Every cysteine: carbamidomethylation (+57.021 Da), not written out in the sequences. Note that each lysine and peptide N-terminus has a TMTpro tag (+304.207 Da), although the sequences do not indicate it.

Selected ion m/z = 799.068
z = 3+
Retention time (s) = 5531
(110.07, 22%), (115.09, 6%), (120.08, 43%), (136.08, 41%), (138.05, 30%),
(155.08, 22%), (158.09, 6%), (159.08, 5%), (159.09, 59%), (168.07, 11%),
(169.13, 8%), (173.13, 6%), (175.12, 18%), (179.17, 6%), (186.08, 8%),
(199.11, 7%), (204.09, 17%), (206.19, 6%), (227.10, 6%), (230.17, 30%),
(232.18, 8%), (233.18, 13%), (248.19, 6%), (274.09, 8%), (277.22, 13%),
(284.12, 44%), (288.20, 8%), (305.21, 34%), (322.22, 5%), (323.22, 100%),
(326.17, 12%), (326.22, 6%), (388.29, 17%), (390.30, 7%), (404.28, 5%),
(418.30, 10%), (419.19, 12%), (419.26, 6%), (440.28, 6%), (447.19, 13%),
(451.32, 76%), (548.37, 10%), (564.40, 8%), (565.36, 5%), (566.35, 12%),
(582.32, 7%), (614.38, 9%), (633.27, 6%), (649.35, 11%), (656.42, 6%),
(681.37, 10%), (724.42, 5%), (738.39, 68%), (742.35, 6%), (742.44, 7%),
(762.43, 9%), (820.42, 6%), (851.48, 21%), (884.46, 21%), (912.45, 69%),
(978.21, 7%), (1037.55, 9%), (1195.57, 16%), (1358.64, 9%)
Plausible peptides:
* NYCGLPGEYWLGN(deam)DK [confident, 99%]
PTMs: deamidation on N13 | Molecular formula: C96[13C]14H161N21[15N]4O32S | Monoisotopic mass: 2394.1811 Da | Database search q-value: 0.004 | Protein: Fibrinogen beta chain (FGB, P02675) | Residues: 314-328 | Protein's organism: Homo sapiens | Precursor neutral mass: 2394.182 Da
Peak labels:
451.32 → y1
912.45 → b5
738.39 → y4
159.09 → immonium W
284.12 → internal PGE
136.08 → immonium Y
305.21 → intact tag
851.48 → y5
884.46 → a5
1195.57 → b8
447.19 → internal PGEY
566.35 → y2
681.37 → y3
1358.64 → b9
1037.55 → y6
582.32 → b2
633.27 → internal PGEYW
419.26 → b1
742.35 → b3

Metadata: The sample was prepared from Homo sapiens. The protease here was trypsin. MS2 spectra: HCD, acquired on Orbitrap Exploris 480.